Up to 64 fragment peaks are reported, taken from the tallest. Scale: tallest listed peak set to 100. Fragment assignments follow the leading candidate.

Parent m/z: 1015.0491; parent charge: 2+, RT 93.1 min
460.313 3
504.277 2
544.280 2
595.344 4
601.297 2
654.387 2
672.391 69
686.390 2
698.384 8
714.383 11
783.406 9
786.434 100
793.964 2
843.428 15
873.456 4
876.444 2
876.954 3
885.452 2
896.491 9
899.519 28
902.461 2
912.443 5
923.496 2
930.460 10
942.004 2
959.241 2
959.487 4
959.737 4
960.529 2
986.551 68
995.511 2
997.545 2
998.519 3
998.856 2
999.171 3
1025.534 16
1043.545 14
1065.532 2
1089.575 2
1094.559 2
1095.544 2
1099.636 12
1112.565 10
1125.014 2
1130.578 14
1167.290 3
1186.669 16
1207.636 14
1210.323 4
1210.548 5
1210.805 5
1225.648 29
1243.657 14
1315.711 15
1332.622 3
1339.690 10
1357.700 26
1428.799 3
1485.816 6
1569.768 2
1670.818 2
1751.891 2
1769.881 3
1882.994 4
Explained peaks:
| m/z | ion |
|---|---|
| 786.434 | y7 |
| 672.391 | y6 |
| 986.551 | y9 |
| 1225.648 | b12-18 |
| 899.519 | y8 |
| 1357.700 | b13 |
| 1025.534 | b10-18 |
| 1186.669 | y11 |
| 1315.711 | y12 |
| 843.428 | b8 |
| 1043.545 | b10 |
| 1130.578 | b11 |
| 1243.657 | b12 |
| 1099.636 | y10 |
| 714.383 | b7 |
| 1339.690 | b13-18 |
| 1112.565 | b11-18 |
| 930.460 | b9 |
| 1485.816 | y14 |
| 912.443 | b9-18 |
| 1882.994 | b18 |
| 873.456 | y16^2 |
| 460.313 | y4 |
| 1428.799 | y13 |
| 1769.881 | b17 |
| 601.297 | b6 |
| 544.280 | b5 |
| 1569.768 | b15 |
| 1670.818 | b16 |
| 686.390 | a7 |
| 902.461 | a9 |
| 1751.891 | b17-18 |
| 654.387 | y6-18 |
Candidate: ALVEMGIESISLNPDTVIK [99%]
PTMs: none
Calculated mass: 2028.0813 Da
Share of listed intensity explained: 82%
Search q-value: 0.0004
Neutral mass: 2028.084 Da
Stretches of unproven order: A1-V3, E4-M5, P14-D15

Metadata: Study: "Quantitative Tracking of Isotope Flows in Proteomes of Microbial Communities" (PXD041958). Recorded for this sample: organism: acid mine drainage microbial community; material: biofilm; time: time point 0; setting: laboratory bioreactor, 40 °C, aerobic. Cleavage enzyme: trypsin. Fragment spectra were generated by CID and measured on LTQ Orbitrap Velos.